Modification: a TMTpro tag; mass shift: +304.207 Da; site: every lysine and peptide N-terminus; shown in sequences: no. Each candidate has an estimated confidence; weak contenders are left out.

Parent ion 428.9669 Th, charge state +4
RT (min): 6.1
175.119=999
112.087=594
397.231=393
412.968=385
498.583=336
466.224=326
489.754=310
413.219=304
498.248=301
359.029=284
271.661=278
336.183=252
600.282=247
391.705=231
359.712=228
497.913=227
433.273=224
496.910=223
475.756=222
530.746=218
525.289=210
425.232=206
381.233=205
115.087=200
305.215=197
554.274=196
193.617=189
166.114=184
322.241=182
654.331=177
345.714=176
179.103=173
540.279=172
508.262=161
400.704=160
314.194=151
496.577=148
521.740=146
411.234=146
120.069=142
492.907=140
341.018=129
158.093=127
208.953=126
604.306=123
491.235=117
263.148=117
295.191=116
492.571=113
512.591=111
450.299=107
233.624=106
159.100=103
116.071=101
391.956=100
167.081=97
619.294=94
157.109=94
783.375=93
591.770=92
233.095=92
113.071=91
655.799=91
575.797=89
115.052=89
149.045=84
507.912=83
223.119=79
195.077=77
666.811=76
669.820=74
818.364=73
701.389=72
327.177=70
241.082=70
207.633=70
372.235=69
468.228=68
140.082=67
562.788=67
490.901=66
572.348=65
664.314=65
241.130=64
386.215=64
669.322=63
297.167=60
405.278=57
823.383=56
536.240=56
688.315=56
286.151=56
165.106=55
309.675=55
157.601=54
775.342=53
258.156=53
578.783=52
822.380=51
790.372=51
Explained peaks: y1+ (175.119); Imm-R-NH3 (112.087); parent-CH4SO++++ (412.968); b5++ (489.754); parent-CH4SO++++ M+1 (413.219); b3++ (359.712); b1+ (433.273); b4++ (425.232); tag ion (305.215); b6++ (554.274); y2++ (166.114); y2-NH3+ (314.194); y1-NH3+ (158.093); b2++ (295.191); y1-H2O+ (157.109); b3-NH3+ (701.389); b2-NH3+ (572.348); a1+ (405.278); y2-NH3++ (157.601)
Putative peptide: QREMEEQM(+15.99)RR
How sure: 95%
PTMs: oxidation on M8; Elemental formula: C61[13C]7H118N22[15N]2O23S2; Share of listed intensity explained: 30%; Bonds covered: 8 of 9; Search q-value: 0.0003; Measured neutral mass: 1711.838 Da; Order not fixed by the main ion series: Q7-M8

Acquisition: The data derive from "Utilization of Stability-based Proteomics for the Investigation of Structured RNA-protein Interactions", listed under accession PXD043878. Origin (species): Homo sapiens. Sample conditions: strain: LNCaP; material: nuclear lysate. Peptides were generated by digestion with trypsin. The measurements used Orbitrap Exploris 480 as the mass spectrometer and HCD for fragmentation.